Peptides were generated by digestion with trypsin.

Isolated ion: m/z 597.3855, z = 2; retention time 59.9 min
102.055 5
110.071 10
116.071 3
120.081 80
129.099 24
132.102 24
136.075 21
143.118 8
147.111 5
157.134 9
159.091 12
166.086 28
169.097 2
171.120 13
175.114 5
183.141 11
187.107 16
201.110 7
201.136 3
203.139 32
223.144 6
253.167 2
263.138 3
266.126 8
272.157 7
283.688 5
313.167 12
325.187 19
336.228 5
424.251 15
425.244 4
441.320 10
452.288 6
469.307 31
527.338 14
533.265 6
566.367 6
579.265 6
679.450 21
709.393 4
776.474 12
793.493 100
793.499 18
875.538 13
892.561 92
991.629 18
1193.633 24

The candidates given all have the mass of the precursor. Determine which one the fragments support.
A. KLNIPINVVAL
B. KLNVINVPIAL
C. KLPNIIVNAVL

It's A: KLNIPINVVAL. Matched b and y ion counts: 8 for A, 3 for B and 5 for C.

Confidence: high, 99%
Matched peaks:
mz,ion
132.102,y1
203.139,y2
566.367,b5
283.688,b5 2+
679.450,b6
793.493,b7
892.561,b8
991.629,b9
452.288,b4-NH3
776.474,b7-NH3
875.538,b8-NH3
325.187,NIP internal